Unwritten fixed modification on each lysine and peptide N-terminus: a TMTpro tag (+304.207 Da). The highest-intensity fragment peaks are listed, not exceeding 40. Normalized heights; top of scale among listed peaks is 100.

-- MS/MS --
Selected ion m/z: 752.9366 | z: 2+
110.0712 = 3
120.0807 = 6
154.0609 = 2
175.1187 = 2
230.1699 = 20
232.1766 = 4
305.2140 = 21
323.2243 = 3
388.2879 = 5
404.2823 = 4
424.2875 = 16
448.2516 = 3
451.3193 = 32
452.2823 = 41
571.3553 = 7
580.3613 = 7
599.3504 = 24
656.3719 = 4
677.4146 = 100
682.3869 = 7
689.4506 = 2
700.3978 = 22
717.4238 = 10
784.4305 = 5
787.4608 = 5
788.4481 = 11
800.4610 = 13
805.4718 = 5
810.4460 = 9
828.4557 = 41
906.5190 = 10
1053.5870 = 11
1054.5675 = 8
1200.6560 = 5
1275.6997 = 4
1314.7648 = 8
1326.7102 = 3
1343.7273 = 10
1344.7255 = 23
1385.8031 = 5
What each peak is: y1 = 451.3193, y2 = 580.3613, y3 = 677.4146, y4 = 805.4718, y5 = 906.5190, y6 = 1053.5870, b1 = 452.2823, b2 = 599.3504, b3 = 700.3978, b4 = 828.4557, y4-H2O = 787.4608, y4-NH3 = 788.4481, b3-H2O = 682.3869, b4-H2O = 810.4460, a1 = 424.2875, a2 = 571.3553, a4 = 800.4610, Imm-F = 120.0807, whole tag = 305.2140
Peptide matches:
* FFTQPEK (99%)
Mods: only the fixed ones
Share of listed intensity explained: 74%
Protein: Sister chromatid cohesion protein PDS5 homolog A (Pds5a, Q6A026)
Location: 1106-1112
Neutral mass: 1503.859 Da

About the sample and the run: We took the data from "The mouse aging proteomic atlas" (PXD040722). Organism: Mus musculus. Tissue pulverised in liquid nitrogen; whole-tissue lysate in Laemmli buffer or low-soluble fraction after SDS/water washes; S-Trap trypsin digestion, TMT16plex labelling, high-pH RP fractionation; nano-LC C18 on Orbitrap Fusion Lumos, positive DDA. The sample: strain: C57BL/6J; genotype: wild type; mixed in run: ages 6, 15, 24 and 30 months. Digestion enzyme: trypsin. Acquired on Orbitrap Fusion Lumos.